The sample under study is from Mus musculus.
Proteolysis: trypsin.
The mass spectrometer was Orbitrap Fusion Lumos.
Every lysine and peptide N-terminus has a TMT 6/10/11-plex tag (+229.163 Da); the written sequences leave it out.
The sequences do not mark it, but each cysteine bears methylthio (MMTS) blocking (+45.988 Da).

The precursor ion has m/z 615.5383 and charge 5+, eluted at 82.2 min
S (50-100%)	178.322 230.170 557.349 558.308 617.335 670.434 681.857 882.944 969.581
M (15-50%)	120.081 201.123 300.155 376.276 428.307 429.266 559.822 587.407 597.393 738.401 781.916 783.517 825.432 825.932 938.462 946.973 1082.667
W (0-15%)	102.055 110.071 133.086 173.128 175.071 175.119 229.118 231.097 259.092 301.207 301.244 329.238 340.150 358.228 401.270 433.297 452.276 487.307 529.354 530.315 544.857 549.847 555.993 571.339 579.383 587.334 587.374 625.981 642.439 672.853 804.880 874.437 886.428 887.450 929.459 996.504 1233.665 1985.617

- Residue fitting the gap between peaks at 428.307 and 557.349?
  Delta = 129.042; match: glutamate (E) (residue mass 129.043).

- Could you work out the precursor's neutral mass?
  Applying (m/z − 1.00728) × 5 yields 3072.655 Da.

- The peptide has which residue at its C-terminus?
  R, arginine.

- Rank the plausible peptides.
  VVELLADIVQN(+0.98)SSLEDSQIEKER
Match confidence: fairly confident
Alternatives: n/a

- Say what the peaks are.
    175.119 y1
  452.276 y5 2+
  559.822 y7 2+
  1233.665 y8
  617.335 y8 2+
  681.857 y9 2+
  738.401 y10 2+
  781.916 y11 2+
  825.432 y12 2+
  882.944 y13 2+
  946.973 y14 2+
  996.504 y15 2+
  329.238 b1
  428.307 b2
  557.349 b3
  670.434 b4
  783.517 b5
  969.581 b7
  1082.667 b8
  672.853 y9-H2O 2+
  874.437 y13-NH3 2+
  938.462 y14-NH3 2+
  301.244 a1
  529.354 a3
  642.439 a4
  173.128 internal-SL-CO
  175.071 internal-SS
  201.123 internal-SL
  229.118 internal-VE
  300.155 internal-LAD
  487.307 internal-EK
  102.055 imm. E
  230.170 whole tag
  825.932 y12 2+ 13C

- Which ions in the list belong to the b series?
  b1, b2, b3, b4, b5, b7 and b8.

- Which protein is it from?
  Cytochrome b-c1 complex subunit 1, mitochondrial (Uqcrc1, Q9CZ13), residues 143 to 165.

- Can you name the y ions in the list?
  y1, y5, y7, y8, y9, y10, y11, y12, y13, y14 and y15.

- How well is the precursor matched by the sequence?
  By calculation the m/z is 615.5392, which means an error of -1.5 ppm.